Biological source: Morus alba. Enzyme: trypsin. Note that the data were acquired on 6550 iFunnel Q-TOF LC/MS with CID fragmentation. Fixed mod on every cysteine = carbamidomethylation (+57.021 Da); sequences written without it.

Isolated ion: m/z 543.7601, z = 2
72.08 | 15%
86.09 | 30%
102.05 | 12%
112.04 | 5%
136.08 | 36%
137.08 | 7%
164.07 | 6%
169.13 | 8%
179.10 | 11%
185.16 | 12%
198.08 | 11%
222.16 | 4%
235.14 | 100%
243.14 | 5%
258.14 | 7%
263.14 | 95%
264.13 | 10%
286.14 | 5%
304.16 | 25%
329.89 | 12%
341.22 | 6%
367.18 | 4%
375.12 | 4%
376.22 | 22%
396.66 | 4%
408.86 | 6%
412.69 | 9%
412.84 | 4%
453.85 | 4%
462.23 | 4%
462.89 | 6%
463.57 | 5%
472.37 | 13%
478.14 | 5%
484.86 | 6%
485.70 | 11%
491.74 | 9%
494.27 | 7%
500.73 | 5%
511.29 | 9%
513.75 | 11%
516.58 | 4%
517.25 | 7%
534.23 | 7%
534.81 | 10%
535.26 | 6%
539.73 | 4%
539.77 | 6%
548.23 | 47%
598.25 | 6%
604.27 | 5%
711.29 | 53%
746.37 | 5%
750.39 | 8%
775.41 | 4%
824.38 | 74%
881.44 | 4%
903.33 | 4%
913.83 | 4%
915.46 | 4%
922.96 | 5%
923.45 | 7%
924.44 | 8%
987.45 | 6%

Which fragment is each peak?
304.16 y2 | 548.23 y4 | 711.29 y5 | 824.38 y6 | 412.69 y6 2+ | 923.45 y7 | 462.23 y7 2+ | 263.14 b2 | 376.22 b3 | 235.14 a2 | 72.08 Imm-V | 86.09 Imm-L/I | 136.08 Imm-Y | 924.44 y7 isotope

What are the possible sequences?
YVLYEDER (99%)

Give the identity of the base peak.
Peak at m/z 235.14, assigned a2: the first 2 residues (YV), charge 1+, minus CO.